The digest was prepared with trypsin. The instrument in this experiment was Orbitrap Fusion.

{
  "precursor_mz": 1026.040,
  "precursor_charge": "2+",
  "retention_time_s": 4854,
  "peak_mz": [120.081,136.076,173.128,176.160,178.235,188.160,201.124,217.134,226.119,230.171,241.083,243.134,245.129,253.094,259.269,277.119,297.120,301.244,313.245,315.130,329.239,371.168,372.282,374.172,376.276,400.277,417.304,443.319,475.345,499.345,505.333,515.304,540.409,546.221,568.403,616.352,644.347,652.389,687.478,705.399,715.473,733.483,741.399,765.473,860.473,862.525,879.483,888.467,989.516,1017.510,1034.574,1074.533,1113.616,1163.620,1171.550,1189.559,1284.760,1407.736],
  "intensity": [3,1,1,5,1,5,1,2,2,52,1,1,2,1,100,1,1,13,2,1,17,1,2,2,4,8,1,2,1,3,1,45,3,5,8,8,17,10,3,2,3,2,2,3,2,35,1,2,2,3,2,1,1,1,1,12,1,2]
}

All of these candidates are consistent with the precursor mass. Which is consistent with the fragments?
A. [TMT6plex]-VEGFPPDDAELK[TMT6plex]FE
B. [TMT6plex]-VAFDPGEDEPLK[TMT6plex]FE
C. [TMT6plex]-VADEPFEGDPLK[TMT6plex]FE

[TMT6plex]-VADEPFEGDPLK[TMT6plex]FE, candidate C. b and y ions with a match: 4 for A, 6 for B and 15 for C.

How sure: confident
Assignments: 652.389 -> y3, 765.473 -> y4, 862.525 -> y5, 1034.574 -> y7, 1163.620 -> y8, 1407.736 -> y10, 329.239 -> b1, 400.277 -> b2, 515.304 -> b3, 644.347 -> b4, 741.399 -> b5, 888.467 -> b6, 1017.510 -> b7, 1074.533 -> b8, 1189.559 -> b9, 277.119 -> y2-H2O, 1171.550 -> b9-H2O, 301.244 -> a1, 372.282 -> a2, 616.352 -> a4, 860.473 -> a6, 989.516 -> a7, 217.134 -> internal PF-CO, 245.129 -> internal PF, 374.172 -> internal EPF, 505.333 -> internal K[TMT6plex]F, 546.221 -> internal PFEGD, 568.403 -> internal PLK[TMT6plex], 715.473 -> internal PLK[TMT6plex]F, 120.081 -> immonium F, 230.171 -> whole tag